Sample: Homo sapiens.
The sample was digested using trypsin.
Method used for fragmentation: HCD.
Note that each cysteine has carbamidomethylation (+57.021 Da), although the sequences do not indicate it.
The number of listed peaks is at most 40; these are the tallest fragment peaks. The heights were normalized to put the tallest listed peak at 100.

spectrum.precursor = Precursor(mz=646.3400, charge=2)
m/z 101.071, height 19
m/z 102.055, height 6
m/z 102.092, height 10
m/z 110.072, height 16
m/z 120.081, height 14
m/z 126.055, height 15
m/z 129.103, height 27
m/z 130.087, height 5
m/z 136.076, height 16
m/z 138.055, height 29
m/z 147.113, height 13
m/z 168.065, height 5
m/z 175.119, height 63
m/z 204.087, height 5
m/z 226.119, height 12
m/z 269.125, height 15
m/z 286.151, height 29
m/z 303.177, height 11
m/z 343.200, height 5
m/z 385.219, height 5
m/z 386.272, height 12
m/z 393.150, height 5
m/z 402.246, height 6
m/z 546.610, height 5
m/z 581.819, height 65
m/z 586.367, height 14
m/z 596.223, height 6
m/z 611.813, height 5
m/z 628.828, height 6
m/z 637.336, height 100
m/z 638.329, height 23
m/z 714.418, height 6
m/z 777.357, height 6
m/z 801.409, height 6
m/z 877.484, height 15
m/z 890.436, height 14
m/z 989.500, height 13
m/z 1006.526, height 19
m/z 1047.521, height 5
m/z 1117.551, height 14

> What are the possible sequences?
EREYQALVQR
Reliability: almost certain, 99%

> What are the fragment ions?
637.336: parent-H2O^2
581.819: y9^2
175.119: y1
286.151: b2
101.071: immonium Q
1006.526: y8
136.076: immonium Y
877.484: y7
269.125: b2-NH3
586.367: y5
890.436: b7
1117.551: b9
989.500: b8
303.177: y2
714.418: y6
777.357: b6
402.246: y3
102.055: a1
385.219: y3-NH3

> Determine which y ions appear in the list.
y1, y2, y3, y5, y6, y7, y8 and y9.

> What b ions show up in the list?
b2, b6, b7, b8 and b9.

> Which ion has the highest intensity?
m/z 637.336 is labelled parent-H2O^2, which refers to the whole peptide after loss of water.

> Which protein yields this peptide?
Mitogen-activated protein kinase kinase kinase 6 (MAP3K6, O95382), residues 1184 to 1193.